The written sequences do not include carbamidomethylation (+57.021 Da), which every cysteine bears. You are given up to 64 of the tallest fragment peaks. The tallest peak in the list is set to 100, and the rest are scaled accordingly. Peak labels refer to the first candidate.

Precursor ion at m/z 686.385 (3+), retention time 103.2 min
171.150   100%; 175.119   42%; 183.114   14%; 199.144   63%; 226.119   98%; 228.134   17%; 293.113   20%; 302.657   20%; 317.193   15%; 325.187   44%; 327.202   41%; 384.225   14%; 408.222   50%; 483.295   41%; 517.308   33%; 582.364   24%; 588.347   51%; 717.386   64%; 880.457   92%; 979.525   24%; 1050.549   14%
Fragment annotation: 175.119 y1, 317.193 y3, 517.308 y5, 588.347 y6, 717.386 y7, 880.457 y8, 979.525 y9, 1050.549 y10, 199.144 b2, 327.202 b4, 483.295 b6, 582.364 b7, 171.150 a2, 226.119 internal-PQ, 228.134 internal-QV, 293.113 internal-YE, 325.187 internal-VPQ
Top hit: VVAGVGVPQVTAVYEASLAAR (near certain, 99%)
Modified residues: none
Share of listed intensity explained: 89%
Bonds covered: 12 of 20
Protein match: IMP dehydrogenase (guaB, A0ACD4B9H0)
Residues whose order the peaks leave open: A3-G4, V5-G6, P8-T11, S17-L18

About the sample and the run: The biological material was derived from Microbacterium sp. LEw-1055. Sample details: strain: Viu22. The peptides result from digestion with trypsin. Data were collected on Q Exactive HF.